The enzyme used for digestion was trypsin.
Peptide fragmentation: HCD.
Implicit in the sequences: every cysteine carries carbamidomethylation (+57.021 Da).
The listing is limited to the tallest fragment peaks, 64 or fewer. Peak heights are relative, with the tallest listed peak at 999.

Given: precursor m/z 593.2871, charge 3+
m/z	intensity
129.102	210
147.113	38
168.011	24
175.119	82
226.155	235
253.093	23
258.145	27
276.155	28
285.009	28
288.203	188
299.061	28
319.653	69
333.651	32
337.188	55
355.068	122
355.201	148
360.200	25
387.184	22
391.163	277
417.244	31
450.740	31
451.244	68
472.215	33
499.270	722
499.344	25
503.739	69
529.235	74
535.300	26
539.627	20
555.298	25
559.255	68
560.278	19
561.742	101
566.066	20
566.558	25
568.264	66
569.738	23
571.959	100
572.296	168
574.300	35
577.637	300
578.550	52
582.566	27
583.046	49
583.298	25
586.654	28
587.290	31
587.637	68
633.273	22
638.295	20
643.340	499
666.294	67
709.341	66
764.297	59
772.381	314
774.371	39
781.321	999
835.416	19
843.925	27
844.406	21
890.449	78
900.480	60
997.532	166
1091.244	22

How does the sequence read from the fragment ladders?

Given a precursor m/z of 593.2871 and a charge of 3+, the neutral mass equals 1776.839 Da.

y series (read from the C-terminus; start 19.018, water plus a proton):
y1 175.119: +156.101 = R
y2 288.203: +113.084 = L/I
y3 417.244: +129.041 = a mass that would fit E
y5 643.340: +226.096 = a gap that could be E + P
y6 772.381: +129.041 = E
y7 900.480: +128.099 = K
y8 997.532: +97.052 = P
How far from the last y ion to MH+? 780.31 = an open gap

b series, N-terminal residue first, counted from a proton (1.007):
b(n) 472.215: +471.208 = an open gap
b(n) 529.235: +57.020 = G
b(n) 666.294: +137.059 = H
b(n) 781.321: +115.027 = D

These steps get as far as {471.208}GHDPKE{226.096}{129.041}LR, leaving the gaps open. Mass does not tell L from I, so L stands for either.

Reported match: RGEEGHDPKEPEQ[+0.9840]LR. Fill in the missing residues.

471.208 = RGEE (calculated 471.208)
226.096 = PE (calculated 226.095)
129.041 = Q[+0.9840] (calculated 129.043)
The whole peptide comes to 1776.839 Da, against 1776.839 measured.

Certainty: 99%
Ion assignments: 175.12 [y1], 226.16 [internal PK], 253.09 [internal HD], 258.15 [internal KE], 288.20 [y2], 333.65 [b6²⁺], 391.16 [b7²⁺], 417.24 [y3], 450.74 [y7²⁺], 472.22 [b4], 499.27 [y8²⁺], 503.74 [b9²⁺], 529.24 [b5], 559.26 [b10-H2O²⁺], 568.26 [b10²⁺], 638.30 [a6], 643.34 [y5], 666.29 [b6], 709.34 [y12-H2O²⁺], 764.30 [b7-NH3], 772.38 [y6], 781.32 [b7], 900.48 [y7], 997.53 [y8]